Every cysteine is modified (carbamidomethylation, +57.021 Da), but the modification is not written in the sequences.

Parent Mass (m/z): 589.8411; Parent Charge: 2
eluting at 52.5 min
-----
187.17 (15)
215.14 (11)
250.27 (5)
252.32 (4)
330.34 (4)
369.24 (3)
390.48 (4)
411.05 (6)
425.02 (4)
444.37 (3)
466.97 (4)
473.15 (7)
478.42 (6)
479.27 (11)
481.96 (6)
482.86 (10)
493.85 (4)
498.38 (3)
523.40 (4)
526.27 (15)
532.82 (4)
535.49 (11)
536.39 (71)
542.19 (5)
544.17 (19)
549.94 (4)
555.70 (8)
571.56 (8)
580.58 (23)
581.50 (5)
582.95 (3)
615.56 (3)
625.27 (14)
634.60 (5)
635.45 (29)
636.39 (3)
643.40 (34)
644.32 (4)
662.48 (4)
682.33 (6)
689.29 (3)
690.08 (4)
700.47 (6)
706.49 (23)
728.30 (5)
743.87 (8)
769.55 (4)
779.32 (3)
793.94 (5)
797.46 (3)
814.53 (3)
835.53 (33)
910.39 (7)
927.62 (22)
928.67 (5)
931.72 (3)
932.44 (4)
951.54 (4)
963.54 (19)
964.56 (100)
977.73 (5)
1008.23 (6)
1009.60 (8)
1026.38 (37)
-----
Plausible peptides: {"TLEEAVGNIVK(+6)": "99%"}
Formula: C45[13C]6H89N13O18 | Calculated monoisotopic mass: 1177.6650 Da | Share of listed intensity explained: 70% | Cleavages seen: 9 of 10 | From protein: Coatomer subunit gamma-1 (Copg1, Q9QZE5) | Residues: 796-806 | Species: Mus musculus
What each peak is: y2 +VK(+6) at 252.32 | y4 +NI at 479.27 | y5 +G at 536.39 | y6 +V at 635.45 | y7 +A at 706.49 | y8 +E at 835.53 | y9 +E at 964.56 | y9²⁺ at 482.86 | b2 +TL at 215.14 | b4 +EE at 473.15 | b5 +A at 544.17 | b6 +V at 643.40 | b7 +G at 700.47 | b8 +N at 814.53 | b9 +I at 927.62 | b10 +V at 1026.38 | b5-H2O at 526.27 | b6-H2O at 625.27 | b7-H2O at 682.33 | b8-NH3 at 797.46 | b9-NH3 at 910.39 | b10-NH3 at 1009.60 | a2 at 187.17 | y6+i at 636.39 | b6+i at 644.32 | b9+i at 928.67

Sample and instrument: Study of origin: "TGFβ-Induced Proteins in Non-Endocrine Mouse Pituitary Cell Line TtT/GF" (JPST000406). Material from Mus musculus was analysed. The study asks which proteins are induced by TGFβ in the mouse pituitary cell line TtT/GF, which has folliculostellate and pericyte-like properties. SILAC was used: vehicle-treated cells in light medium were mixed with heavy-labelled cells treated with TGFβ or with the TGFβ receptor I inhibitor SB431542, in three experiments, with fractionated samples measured twice. Sample details: strain: TtT/GF; material: cultured cells; silac mix: vehicle (light) and TGFβ (heavy); fraction: fraction 4. Protease used: trypsin. The instrument in this experiment was LTQ Orbitrap. Expect fragment mass errors of up to 0.5 m/z.